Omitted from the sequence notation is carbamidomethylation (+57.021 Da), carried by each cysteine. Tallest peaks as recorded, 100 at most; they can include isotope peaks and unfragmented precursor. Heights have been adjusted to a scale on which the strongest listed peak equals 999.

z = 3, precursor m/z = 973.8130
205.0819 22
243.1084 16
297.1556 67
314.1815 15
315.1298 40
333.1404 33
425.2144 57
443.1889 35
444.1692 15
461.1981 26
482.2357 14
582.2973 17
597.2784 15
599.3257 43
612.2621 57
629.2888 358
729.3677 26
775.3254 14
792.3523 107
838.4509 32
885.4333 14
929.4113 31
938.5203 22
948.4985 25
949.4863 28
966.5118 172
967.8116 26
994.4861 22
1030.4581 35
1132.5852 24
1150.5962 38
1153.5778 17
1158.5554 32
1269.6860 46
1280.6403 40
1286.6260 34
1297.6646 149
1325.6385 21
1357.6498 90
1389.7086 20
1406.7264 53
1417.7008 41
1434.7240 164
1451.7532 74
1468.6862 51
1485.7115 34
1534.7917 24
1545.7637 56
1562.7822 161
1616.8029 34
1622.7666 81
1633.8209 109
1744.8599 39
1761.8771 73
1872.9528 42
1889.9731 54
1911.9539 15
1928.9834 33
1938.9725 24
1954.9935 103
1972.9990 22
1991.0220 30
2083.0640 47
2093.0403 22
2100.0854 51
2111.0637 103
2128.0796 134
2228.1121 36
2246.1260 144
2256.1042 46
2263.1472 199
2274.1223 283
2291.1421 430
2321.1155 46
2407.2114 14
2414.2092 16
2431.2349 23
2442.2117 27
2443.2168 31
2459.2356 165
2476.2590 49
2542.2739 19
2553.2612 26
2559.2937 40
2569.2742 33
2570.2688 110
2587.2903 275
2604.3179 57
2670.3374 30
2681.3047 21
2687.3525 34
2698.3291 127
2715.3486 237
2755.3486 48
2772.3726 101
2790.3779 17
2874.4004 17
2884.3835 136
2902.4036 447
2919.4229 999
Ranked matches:
- QNVTRPAAQPSFHQAQKTHYPAQQGE, 99%
PTMs: none
Elemental formula: C126H191N41O40
Theoretical neutral mass: 2918.4172 Da
Share of listed intensity explained: 80%
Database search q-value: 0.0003
Protein's organism: Homo sapiens
Order not shown by the fragments: Q1-N2, V3-R5, P6-A8, P10-S11, P21-A22
Fragment annotation: 2919.4229 p | 2291.1421 b20 | 629.2888 y6 | 2274.1223 b20-NH3 | 2587.2903 b23 | 2715.3486 b24 | 2263.1472 a20 | 966.5118 b9 | 2459.2356 b22 | 1434.7240 b13 | 1562.7822 b14 | 1297.6646 b12 | 2128.0796 b19 | 2698.3291 b24-NH3 | 2570.2688 b23-NH3 | 1633.8209 b15 | 792.3523 y7 | 2111.0637 b19-NH3 | 2772.3726 b25 | 1357.6498 y12 | 1622.7666 y14 | 1761.8771 b16 | 297.1556 int(AQP) | 612.2621 y6-NH3 | 425.2144 b4-H2O | 1545.7637 b14-NH3 | 1889.9731 b17 | 1406.7264 a13 | 1468.6862 y13-NH3 | 2100.0854 a19 | 2755.3486 b25-NH3 | 2321.1155 y21 | 599.3257 b5 | 1872.9528 b17-NH3 | 1417.7008 b13-NH3 | 315.1298 y3-H2O | 2559.2937 a23 | 1280.6403 b12-NH3 | 1744.8599 b16-NH3 | 1150.5962 b11 | 1030.4581 y9 | 443.1889 y4-H2O | 2687.3525 a24 | 1485.7115 y13 | 1616.8029 b15-NH3 | 333.1404 y3 | 2569.2742 b23-H2O | 838.4509 b8 | 1158.5554 y10 | 2443.2168 b22-NH3 isotope | 929.4113 y8 | 1991.0220 b18 | 949.4863 b9-NH3 | 2442.2117 b22-NH3 | 461.1981 y4 | 967.8116 p-H2O 3+ | 948.4985 b9-H2O | 1534.7917 a14 | 1132.5852 b11-H2O | 2431.2349 a22 | 205.0819 y2 | 1972.9990 b18-H2O | 938.5203 a9 | 582.2973 b5-NH3 | 243.1084 b2 | 597.2784 int(PSFHQ) | 444.1692 y4-NH3 | 314.1815 a3 | 775.3254 y7-NH3 | 482.2357 int(PAQQG)

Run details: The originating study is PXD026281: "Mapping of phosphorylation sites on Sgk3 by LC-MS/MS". Sampled organism(s): Homo sapiens. The digesting enzyme was Glu-C. The mass spectrometer used for acquisition was Q Exactive. Processing: isotope clusters collapsed and converted to charge 1; other peaks left as measured.